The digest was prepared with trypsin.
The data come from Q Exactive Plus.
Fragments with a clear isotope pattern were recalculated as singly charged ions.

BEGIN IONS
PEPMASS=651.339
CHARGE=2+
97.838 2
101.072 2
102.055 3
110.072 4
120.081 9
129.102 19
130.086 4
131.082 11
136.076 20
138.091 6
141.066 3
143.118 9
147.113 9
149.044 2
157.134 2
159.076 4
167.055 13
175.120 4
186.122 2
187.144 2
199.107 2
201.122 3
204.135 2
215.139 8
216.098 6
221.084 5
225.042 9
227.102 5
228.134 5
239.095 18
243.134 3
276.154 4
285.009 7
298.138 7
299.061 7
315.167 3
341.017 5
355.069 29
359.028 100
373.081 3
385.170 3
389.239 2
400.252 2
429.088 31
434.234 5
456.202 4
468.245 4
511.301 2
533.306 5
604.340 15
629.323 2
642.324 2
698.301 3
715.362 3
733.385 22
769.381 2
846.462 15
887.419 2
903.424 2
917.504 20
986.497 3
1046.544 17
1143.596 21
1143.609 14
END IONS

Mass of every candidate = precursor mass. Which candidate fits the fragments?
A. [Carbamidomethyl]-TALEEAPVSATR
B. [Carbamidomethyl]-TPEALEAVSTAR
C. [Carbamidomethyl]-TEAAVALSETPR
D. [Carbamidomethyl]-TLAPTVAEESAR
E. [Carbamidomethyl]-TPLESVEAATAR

Option B, [Carbamidomethyl]-TPEALEAVSTAR. Matched b and y ion counts: 6 for A, 13 for B, 3 for C, 3 for D and 4 for E.

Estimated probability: 0.90
Peaks accounted for: 102.055 immonium E; 131.082 a1; 159.076 b1; 175.120 y1; 228.134 a2; 298.138 int. PEA; 385.170 b3; 434.234 y4; 456.202 b4; 533.306 y5; 604.340 y6; 642.324 precursor-H2O(2+); 715.362 y7-H2O; 733.385 y7; 769.381 b7; 846.462 y8; 917.504 y9; 1046.544 y10; 1143.596 y11